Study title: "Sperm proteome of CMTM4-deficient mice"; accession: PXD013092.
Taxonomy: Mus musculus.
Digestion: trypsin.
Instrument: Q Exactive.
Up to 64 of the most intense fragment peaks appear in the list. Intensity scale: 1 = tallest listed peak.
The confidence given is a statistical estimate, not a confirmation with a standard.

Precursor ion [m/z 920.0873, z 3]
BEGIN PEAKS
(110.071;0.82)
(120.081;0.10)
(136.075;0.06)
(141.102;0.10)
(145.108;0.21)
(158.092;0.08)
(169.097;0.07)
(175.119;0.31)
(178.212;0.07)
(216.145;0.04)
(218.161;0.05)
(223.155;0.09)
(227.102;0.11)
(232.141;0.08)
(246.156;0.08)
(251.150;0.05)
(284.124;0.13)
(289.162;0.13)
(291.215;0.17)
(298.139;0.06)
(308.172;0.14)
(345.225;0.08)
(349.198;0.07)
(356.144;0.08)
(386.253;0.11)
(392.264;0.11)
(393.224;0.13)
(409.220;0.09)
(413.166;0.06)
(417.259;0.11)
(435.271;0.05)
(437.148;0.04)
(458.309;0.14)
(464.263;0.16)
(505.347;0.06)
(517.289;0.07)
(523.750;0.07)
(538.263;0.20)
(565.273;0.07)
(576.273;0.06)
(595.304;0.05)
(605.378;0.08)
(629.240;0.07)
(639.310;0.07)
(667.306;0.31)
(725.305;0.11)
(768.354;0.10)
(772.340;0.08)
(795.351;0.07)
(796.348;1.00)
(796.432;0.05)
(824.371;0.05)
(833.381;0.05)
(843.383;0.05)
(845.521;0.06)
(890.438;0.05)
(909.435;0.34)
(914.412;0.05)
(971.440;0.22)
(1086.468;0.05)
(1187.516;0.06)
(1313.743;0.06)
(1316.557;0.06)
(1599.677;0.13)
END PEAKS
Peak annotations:
y1	175.119
y2	232.141
y3	289.162
y5	565.273
y6	725.305
y7	824.371
y8	971.440
y9	1086.468
y10	1187.516
y11	1316.557
y14	1599.677
b1	308.172
b2	409.220
b3	538.263
b4	667.306
b5	796.348
b6	909.435
b7^2	523.750
y1-NH3	158.092
a4	639.310
a5	768.354
parent-NH3^3	914.412
int PA-CO	141.102
int PA	169.097
int LH-CO	223.155
int LH	251.150
int PAD	284.124
int PADE	413.166
int C[Carbamidomethyl]FE	437.148
int PADETD	629.240
imm H	110.071
imm F	120.081
imm Y	136.075
cleaved tag	145.108
Proposed peptide: [iTRAQ4plex]-YTEEELHIPADETDFVC[Carbamidomethyl]FEGGR
Certainty: firm, 99%
PTMs: an iTRAQ 4-plex tag on the N-terminus and carbamidomethylation on C17
Molecular formula: C118[13C]3H176N29[15N]O42S
Monoisotopic mass: 2757.2350 Da
Bond coverage: 18 of 21
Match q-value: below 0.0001
Observed mass: 2757.240 Da
Order not fixed by the main ion series: P9-D11, F18-E19